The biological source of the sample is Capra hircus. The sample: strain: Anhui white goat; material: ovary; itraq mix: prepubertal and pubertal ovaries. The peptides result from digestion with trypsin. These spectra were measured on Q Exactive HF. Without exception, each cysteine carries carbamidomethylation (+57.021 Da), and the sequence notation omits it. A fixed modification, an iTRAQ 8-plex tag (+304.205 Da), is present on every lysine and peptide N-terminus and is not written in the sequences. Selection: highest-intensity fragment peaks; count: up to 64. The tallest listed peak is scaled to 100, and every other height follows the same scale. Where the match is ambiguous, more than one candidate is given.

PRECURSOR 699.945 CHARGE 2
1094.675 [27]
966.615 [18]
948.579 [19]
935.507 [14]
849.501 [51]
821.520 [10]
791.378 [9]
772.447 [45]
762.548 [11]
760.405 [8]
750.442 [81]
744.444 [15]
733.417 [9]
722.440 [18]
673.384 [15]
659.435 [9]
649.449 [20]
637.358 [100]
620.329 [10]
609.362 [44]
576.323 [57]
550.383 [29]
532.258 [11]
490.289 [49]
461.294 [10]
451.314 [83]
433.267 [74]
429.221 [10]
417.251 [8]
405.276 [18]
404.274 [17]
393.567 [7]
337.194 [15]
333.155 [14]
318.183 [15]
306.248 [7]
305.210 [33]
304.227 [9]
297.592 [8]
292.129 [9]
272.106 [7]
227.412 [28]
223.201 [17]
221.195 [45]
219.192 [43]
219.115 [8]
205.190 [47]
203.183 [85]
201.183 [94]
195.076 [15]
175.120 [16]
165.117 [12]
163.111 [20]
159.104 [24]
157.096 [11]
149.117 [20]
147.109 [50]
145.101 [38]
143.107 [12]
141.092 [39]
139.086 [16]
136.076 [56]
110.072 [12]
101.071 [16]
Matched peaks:
101.07  imm. Q
305.21  tag ion
405.28  a1
433.27  b1
451.31  y1
490.29  b2
550.38  y2
609.36  a3
620.33  b3-NH3
637.36  b3
649.45  y3
722.44  a4
733.42  b4-NH3
750.44  b4
762.55  y4
849.50  b5
948.58  b6
966.62  y6
Peptide candidates:
1. QGFIVVK	99%
Intensity explained: 39%; Bond coverage: 6 of 6; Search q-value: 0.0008; Protein: Enhancer of mRNA-decapping protein 4 (EDC4, A0A452EYW2); Protein's organism: Capra hircus; Neutral mass: 1397.875 Da